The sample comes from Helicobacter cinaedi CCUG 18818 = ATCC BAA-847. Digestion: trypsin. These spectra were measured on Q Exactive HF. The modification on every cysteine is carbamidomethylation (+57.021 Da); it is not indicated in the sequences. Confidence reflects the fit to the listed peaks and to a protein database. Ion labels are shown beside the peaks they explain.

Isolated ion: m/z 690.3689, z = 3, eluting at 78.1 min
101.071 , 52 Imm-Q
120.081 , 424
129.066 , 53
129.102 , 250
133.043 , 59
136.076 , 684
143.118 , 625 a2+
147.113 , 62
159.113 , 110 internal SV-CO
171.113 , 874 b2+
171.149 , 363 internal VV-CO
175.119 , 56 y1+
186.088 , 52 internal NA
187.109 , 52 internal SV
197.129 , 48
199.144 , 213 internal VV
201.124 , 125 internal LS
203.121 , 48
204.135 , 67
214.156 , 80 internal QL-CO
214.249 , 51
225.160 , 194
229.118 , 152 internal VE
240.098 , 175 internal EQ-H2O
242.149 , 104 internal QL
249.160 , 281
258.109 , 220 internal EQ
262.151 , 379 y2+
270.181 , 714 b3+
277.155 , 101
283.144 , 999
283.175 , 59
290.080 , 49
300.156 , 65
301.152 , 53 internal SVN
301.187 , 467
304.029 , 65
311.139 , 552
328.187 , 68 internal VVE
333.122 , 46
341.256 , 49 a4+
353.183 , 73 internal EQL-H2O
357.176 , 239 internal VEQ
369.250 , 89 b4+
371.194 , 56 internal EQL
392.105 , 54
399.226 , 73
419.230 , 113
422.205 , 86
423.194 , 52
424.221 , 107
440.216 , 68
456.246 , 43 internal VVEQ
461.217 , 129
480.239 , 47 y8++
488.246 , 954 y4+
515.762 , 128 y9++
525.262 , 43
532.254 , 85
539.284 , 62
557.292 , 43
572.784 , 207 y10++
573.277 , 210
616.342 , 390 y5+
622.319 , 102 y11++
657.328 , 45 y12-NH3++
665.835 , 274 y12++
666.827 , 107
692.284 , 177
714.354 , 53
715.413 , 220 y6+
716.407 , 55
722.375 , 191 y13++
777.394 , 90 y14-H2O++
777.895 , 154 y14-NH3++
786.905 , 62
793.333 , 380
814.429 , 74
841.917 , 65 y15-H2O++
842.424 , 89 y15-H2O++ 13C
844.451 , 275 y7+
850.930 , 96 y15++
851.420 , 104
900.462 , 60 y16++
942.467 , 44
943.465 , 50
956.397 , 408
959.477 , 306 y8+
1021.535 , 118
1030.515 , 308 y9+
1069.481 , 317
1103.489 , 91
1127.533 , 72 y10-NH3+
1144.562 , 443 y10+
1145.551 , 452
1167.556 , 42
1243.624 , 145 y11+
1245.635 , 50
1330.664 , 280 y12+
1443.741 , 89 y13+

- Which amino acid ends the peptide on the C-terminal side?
  Arginine (R)

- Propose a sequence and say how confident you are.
  AVVVEQLSVNADEVKPESR
Assignment confidence: 99%